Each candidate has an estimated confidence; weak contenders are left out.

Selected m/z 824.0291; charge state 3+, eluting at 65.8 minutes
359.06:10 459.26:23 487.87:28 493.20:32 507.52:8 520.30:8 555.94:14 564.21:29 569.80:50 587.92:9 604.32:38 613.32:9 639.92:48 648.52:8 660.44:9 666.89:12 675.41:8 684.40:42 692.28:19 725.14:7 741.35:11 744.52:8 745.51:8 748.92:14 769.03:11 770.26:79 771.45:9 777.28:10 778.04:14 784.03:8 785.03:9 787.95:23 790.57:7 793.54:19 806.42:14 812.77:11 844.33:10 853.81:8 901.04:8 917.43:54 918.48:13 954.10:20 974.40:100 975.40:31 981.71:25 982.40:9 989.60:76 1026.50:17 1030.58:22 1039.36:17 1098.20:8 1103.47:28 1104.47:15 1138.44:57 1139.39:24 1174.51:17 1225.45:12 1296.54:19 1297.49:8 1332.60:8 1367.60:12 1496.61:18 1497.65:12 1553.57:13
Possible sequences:
#1 (+229.16)-YGC(+57.02)C(+57.02)PDGVSAAEGPQQAGC(+57.02)TR, 99%
Mods: a TMT 6/10/11-plex tag on the N-terminus, carbamidomethylation on C3, carbamidomethylation on C4 and carbamidomethylation on C19
Elemental formula: C96[13C]4H157N30[15N]O36S3
Theoretical neutral mass: 2469.0674 Da
Bonds covered: 13 of 20
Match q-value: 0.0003
Protein match: Papilin (Papln, Q9EPX2)
Position in protein: 659-679
Organism: Mus musculus
Observed mass: 2469.065 Da
Stretches of unproven order: Y1-C4, P5-D6, P14-Q15, G18-C19, T20-R21
What each peak is: 459.26: y8++, 487.87: y9++, 493.20: y4, 520.30: b7++, 564.21: y5, 569.80: b8++, 587.92: y11++, 639.92: b10-H2O++, 648.52: b10++, 666.89: y13++, 684.40: b11++, 692.28: y6, 748.92: b12++, 770.26: b4, 771.45: b4 13C, 777.28: b13++, 917.43: y8, 918.48: y8 13C, 954.10: b16++, 974.40: y9, 975.40: y9 13C, 982.40: b6, 989.60: b17++, 1030.58: y20-H2O++, 1039.36: b7 or y20++, 1098.20: b19++, 1103.47: y10, 1104.47: y10 13C, 1138.44: b8, 1139.39: b8 13C, 1174.51: y11, 1225.45: b9, 1296.54: b10, 1297.49: b10 13C, 1332.60: y13, 1367.60: b11, 1496.61: b12, 1497.65: b12 13C, 1553.57: b13

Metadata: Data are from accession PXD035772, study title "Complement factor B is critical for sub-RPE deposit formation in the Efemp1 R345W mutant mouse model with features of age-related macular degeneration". Sample species: Mus musculus. Protein digestion was performed with trypsin. Mass spectrometer: Orbitrap Fusion Lumos. Fragmentation method: CID. Low-resolution MS/MS; allow 0.5 m/z on fragment masses.